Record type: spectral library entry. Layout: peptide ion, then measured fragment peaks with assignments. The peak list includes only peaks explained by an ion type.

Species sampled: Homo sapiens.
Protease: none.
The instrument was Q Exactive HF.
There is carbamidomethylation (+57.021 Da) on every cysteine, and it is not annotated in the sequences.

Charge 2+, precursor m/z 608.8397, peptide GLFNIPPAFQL
84.045 = 5.5 = immonium Q-NH3
86.097 = 36.9 = immonium L/I
101.071 = 3.1 = immonium Q
120.081 = 30.2 = immonium F
132.102 = 7.0 = y1
143.118 = 3.5 = a2
171.113 = 2.3 = b2
242.150 = 2.5 = y2-H2O
243.134 = 6.6 = y2-NH3
262.118 = 10.6 = internal FN
266.150 = 4.5 = internal PPA
276.135 = 3.6 = internal FQ
318.181 = 3.8 = b3
375.202 = 2.6 = internal LFN
413.219 = 5.8 = internal PPAF
415.198 = 6.0 = b4-NH3
432.223 = 9.4 = b4
444.225 = 2.5 = internal PAFQ
517.313 = 6.4 = a5
528.282 = 7.0 = b5-NH3
541.277 = 9.6 = internal PPAFQ
545.307 = 10.3 = b5
575.319 = 5.6 = y5
655.346 = 3.8 = y6-NH3
672.371 = 100.0 = y6
810.449 = 3.1 = b8
Certainty: very strong

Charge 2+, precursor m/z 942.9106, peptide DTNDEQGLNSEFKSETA
191.103 = 96.5 = y2
199.071 = 23.3 = b2-H2O
217.082 = 55.0 = b2
313.114 = 39.1 = b3-H2O
331.126 = 23.7 = b3
389.168 = 27.0 = y4-H2O
446.150 = 80.7 = b4
535.271 = 85.3 = y5
682.339 = 100.0 = y6
898.408 = 36.5 = y8
1012.455 = 89.1 = y9
1182.565 = 44.8 = y11
Certainty: very strong